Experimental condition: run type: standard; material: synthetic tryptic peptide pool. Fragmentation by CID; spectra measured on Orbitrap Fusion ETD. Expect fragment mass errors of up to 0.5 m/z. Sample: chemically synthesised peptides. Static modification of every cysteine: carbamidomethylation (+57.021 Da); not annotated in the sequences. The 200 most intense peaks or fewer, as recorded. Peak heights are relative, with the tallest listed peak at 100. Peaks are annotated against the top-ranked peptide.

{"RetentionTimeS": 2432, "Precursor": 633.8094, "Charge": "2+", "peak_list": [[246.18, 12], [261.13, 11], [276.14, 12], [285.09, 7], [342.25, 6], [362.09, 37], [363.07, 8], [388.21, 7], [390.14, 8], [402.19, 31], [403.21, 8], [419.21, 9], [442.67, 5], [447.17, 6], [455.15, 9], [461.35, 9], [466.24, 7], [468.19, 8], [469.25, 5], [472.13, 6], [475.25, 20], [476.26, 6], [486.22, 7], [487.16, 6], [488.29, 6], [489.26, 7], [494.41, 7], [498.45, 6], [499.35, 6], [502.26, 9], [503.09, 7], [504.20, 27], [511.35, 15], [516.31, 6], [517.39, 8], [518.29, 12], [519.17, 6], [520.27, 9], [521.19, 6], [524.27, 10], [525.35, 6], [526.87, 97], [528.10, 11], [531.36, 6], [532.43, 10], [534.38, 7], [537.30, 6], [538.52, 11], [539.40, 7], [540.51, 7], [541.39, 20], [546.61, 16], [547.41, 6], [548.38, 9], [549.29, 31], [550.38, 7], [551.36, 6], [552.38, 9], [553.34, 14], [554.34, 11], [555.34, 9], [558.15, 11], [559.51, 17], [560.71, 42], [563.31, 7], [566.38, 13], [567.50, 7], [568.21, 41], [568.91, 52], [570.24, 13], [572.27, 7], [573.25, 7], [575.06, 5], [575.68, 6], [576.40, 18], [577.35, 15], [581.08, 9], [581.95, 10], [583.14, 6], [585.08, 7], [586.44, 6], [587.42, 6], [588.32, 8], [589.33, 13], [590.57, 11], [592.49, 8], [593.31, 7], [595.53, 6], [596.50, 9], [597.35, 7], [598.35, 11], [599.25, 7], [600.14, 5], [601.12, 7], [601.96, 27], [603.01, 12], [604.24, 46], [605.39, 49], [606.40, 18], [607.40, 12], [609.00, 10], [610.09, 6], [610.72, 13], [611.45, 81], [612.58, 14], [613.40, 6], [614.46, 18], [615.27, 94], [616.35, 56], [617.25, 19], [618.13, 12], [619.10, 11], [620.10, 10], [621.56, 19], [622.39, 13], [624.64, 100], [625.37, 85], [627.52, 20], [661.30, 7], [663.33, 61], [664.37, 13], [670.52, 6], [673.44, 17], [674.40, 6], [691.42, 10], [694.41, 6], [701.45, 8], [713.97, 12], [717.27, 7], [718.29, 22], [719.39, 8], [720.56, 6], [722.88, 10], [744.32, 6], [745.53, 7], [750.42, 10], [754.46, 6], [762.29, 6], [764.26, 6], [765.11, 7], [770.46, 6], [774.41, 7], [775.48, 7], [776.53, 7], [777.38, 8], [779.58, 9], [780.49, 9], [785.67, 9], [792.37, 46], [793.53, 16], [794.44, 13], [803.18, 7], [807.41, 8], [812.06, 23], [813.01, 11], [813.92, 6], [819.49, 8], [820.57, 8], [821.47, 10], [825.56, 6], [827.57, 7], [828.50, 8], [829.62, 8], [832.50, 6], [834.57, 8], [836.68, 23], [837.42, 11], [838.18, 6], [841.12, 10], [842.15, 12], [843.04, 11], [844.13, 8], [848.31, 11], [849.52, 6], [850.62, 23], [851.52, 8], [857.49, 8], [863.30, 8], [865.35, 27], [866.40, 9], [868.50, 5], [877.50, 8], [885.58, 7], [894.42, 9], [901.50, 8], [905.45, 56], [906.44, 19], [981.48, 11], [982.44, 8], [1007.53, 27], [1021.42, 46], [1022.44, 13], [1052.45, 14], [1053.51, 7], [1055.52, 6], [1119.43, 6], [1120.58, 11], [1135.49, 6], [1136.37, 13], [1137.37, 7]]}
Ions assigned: y2 at 246.18 | b3 at 362.09 | b3 13C at 363.07 | y3 at 402.19 | y3 13C at 403.21 | a4 at 447.17 | b4 at 475.25 | b4 13C at 476.26 | y8^2 at 526.87 | y4 at 549.29 | y4 13C at 550.38 | b9^2 at 568.21 | b5 at 604.24 | prec-H2O^2 at 624.64 | y5 at 663.33 | y5 13C at 664.37 | b6 at 718.29 | b6 13C at 719.39 | y6 at 792.37 | y6 13C at 793.53 | b7-NH3 at 848.31 | b7 at 865.35 | b7 13C at 866.40 | y7 at 905.45 | y7 13C at 906.44 | b8 at 1021.42 | b8 13C at 1022.44 | y8 at 1052.45 | y8 13C at 1053.51 | b9 at 1135.49
Sequences that fit:
* DVM[+15.9949]LENFRNL | 0.99
Modified residues: oxidation on M3
Share of listed intensity explained: 29%
Cleavages seen: 8 of 9
Observed mass: 1265.604 Da
Residues the ladder does not order: D1-V2